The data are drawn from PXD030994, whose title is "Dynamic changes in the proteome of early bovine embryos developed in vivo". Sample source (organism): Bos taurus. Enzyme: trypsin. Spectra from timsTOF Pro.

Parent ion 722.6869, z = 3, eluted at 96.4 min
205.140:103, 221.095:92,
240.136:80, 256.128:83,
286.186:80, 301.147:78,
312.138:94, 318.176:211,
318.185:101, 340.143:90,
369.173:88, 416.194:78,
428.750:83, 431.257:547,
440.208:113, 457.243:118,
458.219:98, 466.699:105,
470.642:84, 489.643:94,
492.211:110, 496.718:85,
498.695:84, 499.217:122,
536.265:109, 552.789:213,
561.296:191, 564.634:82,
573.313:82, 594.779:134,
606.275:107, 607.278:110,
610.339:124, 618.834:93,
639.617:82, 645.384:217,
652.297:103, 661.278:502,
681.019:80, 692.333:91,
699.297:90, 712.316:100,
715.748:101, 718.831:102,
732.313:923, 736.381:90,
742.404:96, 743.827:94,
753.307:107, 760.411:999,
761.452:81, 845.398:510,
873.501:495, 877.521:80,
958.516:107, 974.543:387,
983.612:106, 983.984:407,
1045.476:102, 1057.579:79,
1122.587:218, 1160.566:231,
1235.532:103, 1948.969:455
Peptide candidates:
- AEPAAEEYALM[+15.9949]TIDTIINGK (prob. 90%)
Modifications: oxidation on M11
Formula: C94H152N22O34S
Mass error: -8.0 ppm
Matched intensity: 43%
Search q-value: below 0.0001
Taxon: Bos taurus
Observed mass: 2165.039 Da
Residues the ladder does not order: A1-A4, E6-L10, T15-I16, N18-K20
Explained peaks:
301.147  y3-17
318.176  y3
369.173  b4
431.257  y4
440.208  b5
552.789  y10-17^2
561.296  y10^2
645.384  y6
661.278  int(PAAEEY)
742.404  y7-18
760.411  y7
873.501  y8
974.543  y9
1045.476  b10
1057.579  y10-64
1948.969  y18-17